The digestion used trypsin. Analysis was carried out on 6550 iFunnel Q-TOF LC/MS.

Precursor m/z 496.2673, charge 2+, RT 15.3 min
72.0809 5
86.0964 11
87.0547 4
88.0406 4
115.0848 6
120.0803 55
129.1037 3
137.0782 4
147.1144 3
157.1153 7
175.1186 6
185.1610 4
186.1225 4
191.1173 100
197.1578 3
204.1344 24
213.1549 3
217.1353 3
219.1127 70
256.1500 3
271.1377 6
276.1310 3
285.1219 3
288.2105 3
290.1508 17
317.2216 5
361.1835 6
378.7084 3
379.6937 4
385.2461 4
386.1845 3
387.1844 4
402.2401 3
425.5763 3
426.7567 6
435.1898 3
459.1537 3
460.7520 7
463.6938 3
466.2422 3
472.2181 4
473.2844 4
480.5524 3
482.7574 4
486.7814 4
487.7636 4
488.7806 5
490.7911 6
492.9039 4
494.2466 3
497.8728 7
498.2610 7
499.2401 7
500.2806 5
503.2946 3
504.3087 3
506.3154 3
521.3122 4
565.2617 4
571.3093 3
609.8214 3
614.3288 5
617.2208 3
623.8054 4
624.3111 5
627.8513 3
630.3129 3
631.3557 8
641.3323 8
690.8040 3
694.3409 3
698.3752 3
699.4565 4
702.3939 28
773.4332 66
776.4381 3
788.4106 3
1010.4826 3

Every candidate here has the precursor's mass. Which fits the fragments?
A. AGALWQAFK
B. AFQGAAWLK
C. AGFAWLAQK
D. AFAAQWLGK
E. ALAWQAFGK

D = AFAAQWLGK. Matched b and y ions: 3 for A, 4 for B, 3 for C, 12 for D and 5 for E.

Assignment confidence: 0.99
Assignments: {"imm L/I": 86.0964, "imm F": 120.0803, "y1-H2O": 129.1037, "y1": 147.1144, "y2-H2O": 186.1225, "a2": 191.1173, "y2": 204.1344, "b2": 219.1127, "AAQ internal": 271.1377, "b3": 290.1508, "y3": 317.2216, "b4": 361.1835, "y7-NH3²⁺": 378.7084, "AQW internal": 386.1845, "y8²⁺": 460.7520, "b5-NH3": 472.2181, "p-NH3²⁺": 487.7636, "y4": 503.2946, "y5-NH3": 614.3288, "y5": 631.3557, "y6": 702.3939, "y7": 773.4332, "b7": 788.4106}